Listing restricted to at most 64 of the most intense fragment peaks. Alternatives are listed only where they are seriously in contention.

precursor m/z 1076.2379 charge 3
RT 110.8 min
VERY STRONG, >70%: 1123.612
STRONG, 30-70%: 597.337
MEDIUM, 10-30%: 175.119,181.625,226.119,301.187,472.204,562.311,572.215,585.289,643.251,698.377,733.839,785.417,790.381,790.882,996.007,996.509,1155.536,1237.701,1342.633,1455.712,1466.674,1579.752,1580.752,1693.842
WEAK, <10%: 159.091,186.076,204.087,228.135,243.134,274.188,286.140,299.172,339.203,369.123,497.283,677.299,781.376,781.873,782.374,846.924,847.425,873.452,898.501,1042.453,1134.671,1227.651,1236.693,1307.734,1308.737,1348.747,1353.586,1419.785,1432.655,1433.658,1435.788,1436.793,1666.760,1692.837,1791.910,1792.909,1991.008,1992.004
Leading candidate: C(+39.99)AATNAAGTTQSHVLLLVQALPQISTPPEVR
Probability correct: 0.70
Observed mass: 3225.692 Da
Peak annotations: {"1123.612": "y10", "597.337": "y5", "572.215": "b6", "790.882": "b16^2 isotope", "996.509": "b20^2 isotope", "175.119": "y1", "1580.752": "b16 isotope", "226.119": "PQ internal", "790.381": "b16^2", "1579.752": "b16", "785.417": "y7", "562.311": "y10^2", "1693.842": "b17 isotope", "733.839": "b15^2", "996.007": "b20^2", "1466.674": "b15", "1237.701": "y11 isotope", "643.251": "b7", "274.188": "y2", "299.172": "y5^2", "898.501": "y8", "1792.909": "b18 isotope", "1236.693": "y11", "339.203": "LPQ internal", "1692.837": "b17", "1308.737": "y12 isotope", "847.425": "b17^2 isotope", "1436.793": "y13 isotope", "1307.734": "y12", "228.135": "VQ internal", "1791.910": "b18", "782.374": "b16-17^2 isotope", "1353.586": "b14", "1435.788": "y13", "846.924": "b17^2", "1992.004": "b20 isotope", "781.873": "b16-17^2", "286.140": "STP internal", "781.376": "b16-18^2", "677.299": "b14^2", "369.123": "b4-18", "1991.008": "b20"}

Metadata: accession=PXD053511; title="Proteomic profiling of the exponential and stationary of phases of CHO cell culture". Biological source: Cricetulus griseus. Recorded for this sample: strain: CHO-K1GS (non-antibody producing); material: cell pellet; medium: CD FortiCHO with 4 mM L-glutamine; treatment: cycloheximide before harvest; dose: 100 µg/ml for 5 min; time: 96 h (exponential phase). The peptides come from proteins digested with trypsin. Spectra were recorded on Orbitrap Eclipse using HCD fragmentation.